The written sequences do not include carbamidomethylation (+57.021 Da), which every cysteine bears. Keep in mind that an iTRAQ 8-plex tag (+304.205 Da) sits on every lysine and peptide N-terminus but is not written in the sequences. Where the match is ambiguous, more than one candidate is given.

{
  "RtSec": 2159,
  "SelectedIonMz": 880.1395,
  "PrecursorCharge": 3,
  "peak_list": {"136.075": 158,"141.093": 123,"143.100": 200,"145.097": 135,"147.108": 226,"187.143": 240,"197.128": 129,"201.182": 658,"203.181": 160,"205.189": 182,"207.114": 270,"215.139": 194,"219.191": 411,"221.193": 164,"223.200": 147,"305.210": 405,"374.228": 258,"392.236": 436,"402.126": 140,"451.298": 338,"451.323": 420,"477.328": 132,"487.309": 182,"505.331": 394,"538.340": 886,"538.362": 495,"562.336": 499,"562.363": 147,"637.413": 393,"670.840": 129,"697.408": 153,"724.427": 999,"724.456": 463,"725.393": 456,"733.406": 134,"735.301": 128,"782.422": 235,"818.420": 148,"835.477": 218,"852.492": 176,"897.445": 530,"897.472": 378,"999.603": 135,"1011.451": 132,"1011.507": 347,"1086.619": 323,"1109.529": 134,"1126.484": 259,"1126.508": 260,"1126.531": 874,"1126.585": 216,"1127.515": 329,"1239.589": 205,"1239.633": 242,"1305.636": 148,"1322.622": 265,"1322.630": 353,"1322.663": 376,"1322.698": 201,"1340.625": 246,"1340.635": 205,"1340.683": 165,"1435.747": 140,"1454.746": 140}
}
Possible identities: {"SLGYGDNDITLVSFQSVSK": "99%"}
Molecular formula: C103[13C]14H188N28[15N]2O38
Theoretical neutral mass: 2637.4111 Da
Error: -5.5 ppm
Cleavages seen: 14 of 18
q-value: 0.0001
Neutral mass: 2637.397 Da
Residues whose order the peaks leave open: S1-L2, Y4-G5, L11-V12, F14-Q15
Assigned peaks: 451.32 [y1] | 538.34 [y2] | 637.41 [y3] | 724.46 [y4] | 999.60 [y6] | 1086.62 [y7] | 505.33 [b2] | 562.36 [b3] | 782.42 [b5] | 897.47 [b6] | 1011.51 [b7] | 1126.53 [b8] | 1239.63 [b9] | 1340.68 [b10] | 835.48 [y5-NH3] | 487.31 [b2-H2O] | 1109.53 [b8-NH3] | 1322.66 [b10-H2O] | 1435.75 [b11-H2O] | 477.33 [a2] | 402.13 [int GDND] | 136.08 [immonium Y]

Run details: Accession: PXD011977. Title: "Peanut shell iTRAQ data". The sample was prepared from Arachis hypogaea. Recorded for this sample: run type: fraction series; material: shell; extract: high-pH reversed-phase peptide fraction; itraq channels: mixed treatment conditions. Cleaved with trypsin. Instrument = TripleTOF 5600.